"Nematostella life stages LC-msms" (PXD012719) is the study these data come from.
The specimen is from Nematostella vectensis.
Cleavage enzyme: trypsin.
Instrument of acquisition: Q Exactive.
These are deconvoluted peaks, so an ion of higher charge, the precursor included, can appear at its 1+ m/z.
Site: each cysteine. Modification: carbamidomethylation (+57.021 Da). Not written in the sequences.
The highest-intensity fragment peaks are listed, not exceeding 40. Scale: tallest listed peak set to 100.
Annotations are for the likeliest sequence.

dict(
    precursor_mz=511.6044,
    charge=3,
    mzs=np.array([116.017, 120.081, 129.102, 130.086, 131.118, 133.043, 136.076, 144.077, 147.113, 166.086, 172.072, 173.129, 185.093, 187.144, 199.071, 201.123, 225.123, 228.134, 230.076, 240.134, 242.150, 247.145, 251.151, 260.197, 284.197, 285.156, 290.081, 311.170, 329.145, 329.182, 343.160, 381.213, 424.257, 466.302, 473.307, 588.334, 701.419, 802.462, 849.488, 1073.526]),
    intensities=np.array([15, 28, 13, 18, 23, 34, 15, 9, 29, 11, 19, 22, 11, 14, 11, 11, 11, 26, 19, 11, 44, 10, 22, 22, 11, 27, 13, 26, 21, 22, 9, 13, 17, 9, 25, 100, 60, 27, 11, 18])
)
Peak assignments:
129.102 y1-H2O
130.086 y1-NH3
133.043 imm. C(cam)
147.113 y1
173.129 internal SI-CO
201.123 internal SI
225.123 b2-NH3
230.076 internal DN
242.150 b2
260.197 y2
290.081 internal CE
311.170 b3-H2O
329.145 internal DNV
329.182 b3
343.160 internal LDN
424.257 b4-H2O
473.307 y4
588.334 y5
701.419 y6
802.462 y7
1073.526 y9-H2O
Sequence: LQSICETLDNVIK [firm]
Elemental formula: C65H113N17O23S | Theoretical neutral mass: 1531.7916 Da | Precursor error: -0.1 ppm | Cleavages seen: 8 of 12 | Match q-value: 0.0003